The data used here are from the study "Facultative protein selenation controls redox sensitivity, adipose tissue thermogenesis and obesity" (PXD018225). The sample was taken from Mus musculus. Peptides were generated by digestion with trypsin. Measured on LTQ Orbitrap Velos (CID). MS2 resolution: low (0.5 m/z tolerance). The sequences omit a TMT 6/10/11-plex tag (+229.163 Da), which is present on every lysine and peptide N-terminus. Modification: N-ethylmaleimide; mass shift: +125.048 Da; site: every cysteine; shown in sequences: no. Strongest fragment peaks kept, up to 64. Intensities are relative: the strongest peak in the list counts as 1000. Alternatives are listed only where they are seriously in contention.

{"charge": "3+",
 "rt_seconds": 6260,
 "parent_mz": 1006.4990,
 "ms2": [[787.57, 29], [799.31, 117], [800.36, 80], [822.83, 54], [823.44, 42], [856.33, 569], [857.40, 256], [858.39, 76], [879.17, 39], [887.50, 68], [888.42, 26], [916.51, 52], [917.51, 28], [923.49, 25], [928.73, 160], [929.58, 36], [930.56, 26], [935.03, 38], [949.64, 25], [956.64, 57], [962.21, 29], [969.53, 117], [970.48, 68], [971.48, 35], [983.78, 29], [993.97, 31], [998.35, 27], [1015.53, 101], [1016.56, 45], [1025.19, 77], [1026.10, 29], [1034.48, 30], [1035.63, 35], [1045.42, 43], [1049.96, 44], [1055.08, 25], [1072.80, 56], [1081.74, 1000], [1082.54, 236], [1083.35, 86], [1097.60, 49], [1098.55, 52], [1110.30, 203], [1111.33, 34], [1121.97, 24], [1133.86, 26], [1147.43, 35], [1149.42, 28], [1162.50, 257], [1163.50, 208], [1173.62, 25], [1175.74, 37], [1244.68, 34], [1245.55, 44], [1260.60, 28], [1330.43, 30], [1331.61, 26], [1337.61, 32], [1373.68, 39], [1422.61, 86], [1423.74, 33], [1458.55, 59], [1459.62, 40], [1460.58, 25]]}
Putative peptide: ITGTNAEVM[Oxidation]PAQWEFQIGPCEGIR (confident, 99%)
Mods: oxidation on M9 | Calculated monoisotopic mass: 3016.4626 Da | Mass error: +4.2 ppm | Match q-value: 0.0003 | From protein: Glutamine synthetase (Glul, P15105) | Position in protein: 190-213 | Order taken from the database: I1-E7, P10-W13, P19-I23
Peak annotations: 799.31 y6, 856.33 y7, 857.40 y7 13C, 916.51 b7, 917.51 b7 13C, 928.73 y15^2, 969.53 y8, 970.48 y8 13C, 1015.53 b8, 1016.56 b8 13C, 1081.74 b17^2, 1097.60 y9, 1110.30 b18^2, 1162.50 b9, 1163.50 b9 13C, 1244.68 y10, 1373.68 y11, 1422.61 b23^2